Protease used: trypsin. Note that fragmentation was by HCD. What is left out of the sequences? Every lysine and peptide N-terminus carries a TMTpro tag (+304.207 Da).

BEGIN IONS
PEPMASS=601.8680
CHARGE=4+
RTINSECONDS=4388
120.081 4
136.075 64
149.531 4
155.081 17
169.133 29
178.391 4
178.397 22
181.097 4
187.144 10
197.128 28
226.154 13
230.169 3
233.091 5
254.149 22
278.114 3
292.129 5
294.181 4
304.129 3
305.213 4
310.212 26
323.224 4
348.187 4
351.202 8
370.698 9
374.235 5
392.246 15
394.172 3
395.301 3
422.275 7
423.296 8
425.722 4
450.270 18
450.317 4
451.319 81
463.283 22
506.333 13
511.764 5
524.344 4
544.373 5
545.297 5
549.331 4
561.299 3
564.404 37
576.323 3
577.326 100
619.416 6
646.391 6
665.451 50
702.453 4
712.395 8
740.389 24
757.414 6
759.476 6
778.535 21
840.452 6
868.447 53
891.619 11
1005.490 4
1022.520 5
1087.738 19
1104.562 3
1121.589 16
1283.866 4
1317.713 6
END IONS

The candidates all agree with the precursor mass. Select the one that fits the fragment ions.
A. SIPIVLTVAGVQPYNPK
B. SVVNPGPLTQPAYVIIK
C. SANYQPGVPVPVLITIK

C, i.e. SANYQPGVPVPVLITIK. Looking at matched b and y ions, we get 2 for A, 3 for B and 16 for C.

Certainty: confident
Fragment annotation:
  136.075 Y immonium
  155.081 int PG
  169.133 int VP-CO
  197.128 int VP
  254.149 int PGV
  278.114 int NY
  292.129 int YQ
  294.181 int PVP
  305.213 whole tag
  310.212 int PVL
  351.202 int PGVP
  392.246 b1
  423.296 int PVLI
  450.270 int PGVPV
  451.319 y1
  463.283 b2
  506.333 int PVPVL
  524.344 int PVLIT
  544.373 y7²⁺
  549.331 a3
  564.404 y2
  577.326 b3
  619.416 int PVPVLI
  665.451 y3
  712.395 a4
  740.389 b4
  778.535 y4
  840.452 a5
  868.447 b5
  891.619 y5
  1005.490 b7-NH3
  1022.520 b7
  1087.738 y7
  1104.562 b8-NH3
  1121.589 b8
  1283.866 y9
  1317.713 b10